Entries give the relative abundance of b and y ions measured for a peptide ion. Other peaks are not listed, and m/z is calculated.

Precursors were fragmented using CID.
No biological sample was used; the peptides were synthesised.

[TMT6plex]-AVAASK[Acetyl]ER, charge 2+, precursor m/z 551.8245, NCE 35
175.119 ... 13 <y(1)>, 301.207 ... 28 <b(1)>, 304.162 ... 3 <y(2)>, 316.672 ... 2 <y(5)²⁺>, 352.190 ... 1 <y(6)²⁺>, 400.276 ... 36 <b(2)>,
401.725 ... 12 <y(7)²⁺>, 464.769 ... 6 <b(7)²⁺>, 471.313 ... 22 <b(3)>, 474.267 ... 9 <y(3)>, 542.350 ... 100 <b(4)>, 561.299 ... 6 <y(4)>,
629.382 ... 19 <b(5)>, 632.336 ... 16 <y(5)>, 703.373 ... 40 <y(6)>, 799.488 ... 13 <b(6)>, 802.442 ... 29 <y(7)>, 928.530 ... 33 <b(7)>

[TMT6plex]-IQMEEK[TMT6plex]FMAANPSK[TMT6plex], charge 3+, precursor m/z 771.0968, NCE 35
343.254 ... 9 <b(1)>, 376.276 ... 15 <y(1)>, 463.308 ... 4 <y(2)>, 471.313 ... 7 <b(2)>, 560.361 ... 63 <y(3)>, 602.353 ... 4 <b(3)>,
609.352 ... 18 <b(6)²⁺>, 674.403 ... 24 <y(4)>, 682.886 ... 24 <b(7)²⁺>, 726.426 ... 12 <y(9)²⁺>, 731.396 ... 9 <b(4)>, 745.441 ... 22 <y(5)>,
748.406 ... 51 <b(8)²⁺>, 783.925 ... 22 <b(9)²⁺>, 790.947 ... 6 <y(10)²⁺>, 816.478 ... 17 <y(6)>, 819.443 ... 45 <b(10)²⁺>, 855.468 ... 9 <y(11)²⁺>,
860.439 ... 9 <b(5)>, 876.465 ... 100 <b(11)²⁺>, 920.989 ... 11 <y(12)²⁺>, 924.991 ... 1 <b(12)²⁺>, 947.518 ... 9 <y(7)>, 968.507 ... 7 <b(13)²⁺>,
985.018 ... 22 <y(13)²⁺>, 1094.587 ... 5 <y(8)>, 1751.922 ... 1 <b(11)>

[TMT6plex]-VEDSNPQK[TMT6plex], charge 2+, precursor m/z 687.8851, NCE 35
329.239 ... 20 <b(1)>, 376.276 ... 23 <y(1)>, 458.281 ... 18 <b(2)>, 459.248 ... 3 <y(6)²⁺>, 504.334 ... 4 <y(2)>, 523.769 ... 1 <y(7)²⁺>,
573.308 ... 100 <b(3)>, 601.387 ... 50 <y(3)>, 660.340 ... 17 <b(4)>, 715.430 ... 10 <y(4)>, 774.383 ... 28 <b(5)>, 802.462 ... 98 <y(5)>,
871.436 ... 4 <b(6)>, 917.489 ... 16 <y(6)>, 999.494 ... 9 <b(7)>, 1046.532 ... 29 <y(7)>

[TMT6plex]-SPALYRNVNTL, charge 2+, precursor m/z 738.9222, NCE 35
317.202 ... 38 <b(1)>, 347.193 ... 1 <y(3)>, 459.274 ... 11 <b(6)²⁺>, 485.292 ... 10 <b(3)>, 516.295 ... 11 <b(7)²⁺>, 560.304 ... 2 <y(5)>,
565.830 ... 5 <b(8)²⁺>, 580.825 ... 2 <y(10)²⁺>, 598.376 ... 23 <b(4)>, 622.851 ... 37 <b(9)²⁺>, 673.375 ... 52 <b(10)²⁺>, 716.405 ... 36 <y(6)>,
761.440 ... 17 <b(5)>, 879.468 ... 11 <y(7)>, 917.541 ... 4 <b(6)>, 992.552 ... 8 <y(8)>, 1031.583 ... 2 <b(7)>, 1063.589 ... 3 <y(9)>,
1130.652 ... 4 <b(8)>, 1160.642 ... 100 <y(10)>, 1244.695 ... 2 <b(9)>

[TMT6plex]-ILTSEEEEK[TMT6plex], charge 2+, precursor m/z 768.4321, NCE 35
343.254 ... 48 <b(1)>, 376.276 ... 65 <y(1)>, 456.338 ... 29 <b(2)>, 490.243 ... 9 <y(6)²⁺>, 505.318 ... 36 <y(2)>, 540.767 ... 9 <y(7)²⁺>,
557.386 ... 40 <b(3)>, 597.309 ... 10 <y(8)²⁺>, 634.361 ... 33 <y(3)>, 644.418 ... 9 <b(4)>, 763.404 ... 6 <y(4)>, 773.461 ... 10 <b(5)>,
892.446 ... 16 <y(5)>, 902.503 ... 24 <b(6)>, 979.478 ... 42 <y(6)>, 1031.546 ... 30 <b(7)>, 1080.526 ... 61 <y(7)>, 1160.588 ... 42 <b(8)>,
1193.610 ... 100 <y(8)>

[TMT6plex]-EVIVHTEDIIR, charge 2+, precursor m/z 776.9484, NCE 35
288.203 ... 4 <y(2)>, 359.213 ... 65 <b(1)>, 373.706 ... 6 <y(6)²⁺>, 401.287 ... 88 <y(3)>, 404.250 ... 4 <b(5)²⁺>, 442.235 ... 6 <y(7)²⁺>,
454.774 ... 6 <b(6)²⁺>, 458.281 ... 62 <b(2)>, 491.769 ... 6 <y(8)²⁺>, 516.314 ... 37 <y(4)>, 519.295 ... 10 <b(7)²⁺>, 548.311 ... 12 <y(9)²⁺>,
571.365 ... 88 <b(3)>, 576.809 ... 74 <b(8)²⁺>, 597.846 ... 10 <y(10)²⁺>, 633.351 ... 43 <b(9)²⁺>, 645.357 ... 22 <y(5)>, 670.434 ... 87 <b(4)>,
689.893 ... 24 <b(10)²⁺>, 746.404 ... 100 <y(6)>, 807.493 ... 31 <b(5)>, 883.463 ... 60 <y(7)>, 908.540 ... 13 <b(6)>, 982.532 ... 79 <y(8)>,
1037.583 ... 24 <b(7)>, 1095.616 ... 53 <y(9)>, 1152.610 ... 90 <b(8)>, 1194.684 ... 59 <y(10)>, 1265.694 ... 22 <b(9)>, 1378.778 ... 34 <b(10)>

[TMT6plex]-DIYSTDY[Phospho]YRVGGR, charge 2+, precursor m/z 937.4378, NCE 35
289.162 ... 4 <y(3)>, 345.197 ... 62 <b(1)>, 388.230 ... 11 <y(4)>, 458.281 ... 39 <b(2)>, 475.716 ... 2 <y(7)²⁺>, 544.331 ... 4 <y(5)>,
621.345 ... 42 <b(3)>, 627.269 ... 2 <y(10)²⁺>, 707.395 ... 14 <y(6)>, 708.377 ... 22 <b(4)>, 743.826 ... 3 <b(9)²⁺>, 765.343 ... 48 <y(12)²⁺>,
793.360 ... 6 <b(10)²⁺>, 809.424 ... 10 <b(5)>, 821.871 ... 4 <b(11)²⁺>, 850.382 ... 16 <b(12)²⁺>, 924.451 ... 73 <b(6)>, 950.424 ... 100 <y(7)>,
1065.451 ... 13 <y(8)>, 1166.499 ... 14 <y(9)>, 1167.481 ... 14 <b(7)>, 1253.531 ... 29 <y(10)>, 1330.544 ... 5 <b(8)>, 1416.594 ... 24 <y(11)>,
1486.645 ... 5 <b(9)>, 1529.678 ... 35 <y(12)>, 1585.714 ... 4 <b(10)>, 1642.735 ... 2 <b(11)>, 1699.757 ... 6 <b(12)>